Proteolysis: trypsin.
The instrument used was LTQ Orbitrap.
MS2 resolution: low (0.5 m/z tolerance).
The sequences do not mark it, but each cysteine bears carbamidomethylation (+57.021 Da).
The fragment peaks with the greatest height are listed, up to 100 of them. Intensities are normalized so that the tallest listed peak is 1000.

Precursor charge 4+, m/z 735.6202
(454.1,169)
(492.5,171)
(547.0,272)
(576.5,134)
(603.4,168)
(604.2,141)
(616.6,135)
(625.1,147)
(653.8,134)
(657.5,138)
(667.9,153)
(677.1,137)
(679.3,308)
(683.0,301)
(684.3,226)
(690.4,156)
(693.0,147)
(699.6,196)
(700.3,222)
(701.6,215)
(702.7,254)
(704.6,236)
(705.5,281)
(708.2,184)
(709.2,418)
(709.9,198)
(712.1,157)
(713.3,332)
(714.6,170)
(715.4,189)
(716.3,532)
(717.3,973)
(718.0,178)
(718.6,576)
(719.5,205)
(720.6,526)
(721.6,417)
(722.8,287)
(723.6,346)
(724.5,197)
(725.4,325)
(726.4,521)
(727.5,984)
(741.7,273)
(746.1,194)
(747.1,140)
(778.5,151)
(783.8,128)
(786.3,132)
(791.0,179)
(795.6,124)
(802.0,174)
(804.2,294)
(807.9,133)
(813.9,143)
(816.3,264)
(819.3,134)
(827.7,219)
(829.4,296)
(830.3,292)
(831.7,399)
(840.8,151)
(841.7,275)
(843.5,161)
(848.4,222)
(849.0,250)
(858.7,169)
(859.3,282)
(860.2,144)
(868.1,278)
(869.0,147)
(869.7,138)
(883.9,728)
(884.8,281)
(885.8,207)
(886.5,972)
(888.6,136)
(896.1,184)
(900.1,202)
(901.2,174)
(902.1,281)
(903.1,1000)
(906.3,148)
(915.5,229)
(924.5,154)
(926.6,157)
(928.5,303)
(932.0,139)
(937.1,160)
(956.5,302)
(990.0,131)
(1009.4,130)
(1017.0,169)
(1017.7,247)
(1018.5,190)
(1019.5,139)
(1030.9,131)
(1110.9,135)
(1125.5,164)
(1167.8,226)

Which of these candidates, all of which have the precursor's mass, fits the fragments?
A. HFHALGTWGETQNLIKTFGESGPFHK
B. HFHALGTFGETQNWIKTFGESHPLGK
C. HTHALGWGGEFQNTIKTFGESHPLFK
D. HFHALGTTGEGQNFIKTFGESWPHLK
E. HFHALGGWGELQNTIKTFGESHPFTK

Choice E, HFHALGGWGELQNTIKTFGESHPFTK.

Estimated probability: 99%
Explained peaks: 716.3 y6; 831.7 b15^2+; 868.1 y15^2+; 906.3 b8; 924.5 y16^2+; 1017.7 y18^2+; 1167.8 y21^2+